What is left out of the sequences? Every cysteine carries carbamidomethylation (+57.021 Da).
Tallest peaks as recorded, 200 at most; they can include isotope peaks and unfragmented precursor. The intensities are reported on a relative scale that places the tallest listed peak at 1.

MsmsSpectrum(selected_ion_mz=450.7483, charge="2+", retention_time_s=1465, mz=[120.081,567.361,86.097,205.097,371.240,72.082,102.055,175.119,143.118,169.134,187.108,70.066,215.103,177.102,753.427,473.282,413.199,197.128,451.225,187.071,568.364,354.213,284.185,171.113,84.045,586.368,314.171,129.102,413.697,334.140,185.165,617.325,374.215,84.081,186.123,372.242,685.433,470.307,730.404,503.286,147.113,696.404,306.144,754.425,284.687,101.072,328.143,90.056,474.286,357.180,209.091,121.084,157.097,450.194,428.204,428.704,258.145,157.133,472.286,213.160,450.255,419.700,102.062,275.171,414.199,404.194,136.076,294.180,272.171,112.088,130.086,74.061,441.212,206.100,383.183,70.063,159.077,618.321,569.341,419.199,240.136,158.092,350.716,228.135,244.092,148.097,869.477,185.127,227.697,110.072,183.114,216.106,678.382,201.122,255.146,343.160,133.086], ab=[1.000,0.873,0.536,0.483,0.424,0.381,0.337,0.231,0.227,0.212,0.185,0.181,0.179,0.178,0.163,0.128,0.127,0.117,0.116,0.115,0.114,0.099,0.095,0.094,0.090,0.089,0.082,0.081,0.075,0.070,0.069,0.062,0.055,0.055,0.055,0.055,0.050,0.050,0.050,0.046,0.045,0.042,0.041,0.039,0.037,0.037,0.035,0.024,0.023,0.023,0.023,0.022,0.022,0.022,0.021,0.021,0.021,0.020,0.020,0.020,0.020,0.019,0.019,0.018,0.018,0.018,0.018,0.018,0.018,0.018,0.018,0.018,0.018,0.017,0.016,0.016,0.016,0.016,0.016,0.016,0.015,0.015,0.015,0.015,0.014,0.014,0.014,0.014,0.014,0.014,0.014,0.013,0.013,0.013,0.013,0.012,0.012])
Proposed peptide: FGEPVPVR (0.99)
Monoisotopic mass: 899.4865 Da | Precursor mass error: -4.9 ppm | Intensity explained: 63% | Bonds covered: 6 of 7 | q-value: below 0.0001 | Source protein: non-specific serine/threonine protein kinase (MXAN_4373, Q1D477) | Order not fixed by the main ion series: P6-V7
Fragment assignments:
70.066: imm(P)
72.082: imm(V)
84.045: imm(E-H2O)
102.055: imm(E)
112.088: imm(R-NH3)
120.081: imm(F)
121.084: imm(F) isotope
158.092: y1-NH3
159.077: GE-CO internal
169.134: PV-CO internal
175.119: y1
177.102: a2
187.071: GE internal
197.128: PV internal
205.097: b2
206.100: b2 isotope
284.185: y5 2+
284.687: y5 2+ isotope
294.180: PVP internal
306.144: a3
334.140: b3
354.213: y3-NH3
371.240: y3
372.242: y3 isotope
470.307: y4
567.361: y5
568.364: y5 isotope
696.404: y6
753.427: y7
754.425: y7 isotope
Further peaks fit a co-eluting peptide: DVVIVGAAR (2+, m/z 450.27): b2 215.103, b3 314.171, y4 374.215, y5 473.282, y6 586.368, y7 685.433

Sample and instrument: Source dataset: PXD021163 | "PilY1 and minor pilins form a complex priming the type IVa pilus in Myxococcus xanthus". The origin of the sample is Myxococcus xanthus DK 1622. Sample conditions: strain: DK1622 derivative. Enzyme used for proteolysis: trypsin. Data acquired on Q Exactive.